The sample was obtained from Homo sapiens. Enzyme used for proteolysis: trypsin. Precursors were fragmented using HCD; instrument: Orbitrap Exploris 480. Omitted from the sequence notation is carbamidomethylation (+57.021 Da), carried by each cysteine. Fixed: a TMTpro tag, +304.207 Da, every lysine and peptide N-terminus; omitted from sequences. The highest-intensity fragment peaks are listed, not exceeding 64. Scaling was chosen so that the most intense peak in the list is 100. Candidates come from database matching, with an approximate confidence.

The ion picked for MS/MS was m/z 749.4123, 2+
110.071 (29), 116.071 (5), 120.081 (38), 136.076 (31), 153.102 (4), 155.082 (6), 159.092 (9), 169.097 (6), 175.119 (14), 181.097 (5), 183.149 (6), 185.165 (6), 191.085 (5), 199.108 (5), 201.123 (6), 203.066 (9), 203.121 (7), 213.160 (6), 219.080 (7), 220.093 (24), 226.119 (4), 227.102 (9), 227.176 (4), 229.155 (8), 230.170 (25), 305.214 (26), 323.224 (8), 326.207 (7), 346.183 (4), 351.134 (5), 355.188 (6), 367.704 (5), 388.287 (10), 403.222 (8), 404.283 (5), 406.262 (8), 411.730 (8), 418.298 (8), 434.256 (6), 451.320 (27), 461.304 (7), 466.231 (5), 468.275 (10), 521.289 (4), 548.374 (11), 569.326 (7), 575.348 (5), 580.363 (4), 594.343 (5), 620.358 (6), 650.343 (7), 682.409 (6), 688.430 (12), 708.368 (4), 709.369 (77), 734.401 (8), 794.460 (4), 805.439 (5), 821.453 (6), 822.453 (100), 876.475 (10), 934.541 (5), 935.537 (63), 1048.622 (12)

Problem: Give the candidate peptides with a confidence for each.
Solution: TTSDLLLVMSN (high, 99%)

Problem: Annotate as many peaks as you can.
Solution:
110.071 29 ?
116.071 5 ?
120.081 38 ?
136.076 31 ?
153.102 4 ?
155.082 6 ?
159.092 9 ?
169.097 6 ?
175.119 14 ?
181.097 5 ?
183.149 6 ?
185.165 6 ?
191.085 5 ?
199.108 5 ?
201.123 6 ?
203.066 9 y2-NH3
203.121 7 ?
213.160 6 ?
219.080 7 ?
220.093 24 y2
226.119 4 ?
227.102 9 ?
227.176 4 ?
229.155 8 ?
230.170 25 ?
305.214 26 tag ion
323.224 8 ?
326.207 7 ?
346.183 4 ?
351.134 5 y3
355.188 6 ?
367.704 5 ?
388.287 10 ?
403.222 8 ?
404.283 5 ?
406.262 8 b1
411.730 8 ?
418.298 8 ?
434.256 6 ?
451.320 27 ?
461.304 7 ?
466.231 5 ?
468.275 10 ?
521.289 4 ?
548.374 11 ?
569.326 7 ?
575.348 5 ?
580.363 4 ?
594.343 5 b3
620.358 6 ?
650.343 7 ?
682.409 6 ?
688.430 12 ?
708.368 4 ?
709.369 77 b4
734.401 8 ?
794.460 4 a5
805.439 5 ?
821.453 6 ?
822.453 100 b5
876.475 10 ?
934.541 5 ?
935.537 63 b6
1048.622 12 b7

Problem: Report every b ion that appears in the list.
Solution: b1, b3, b4, b5, b6 and b7.

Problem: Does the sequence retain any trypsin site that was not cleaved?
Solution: No missed cleavages.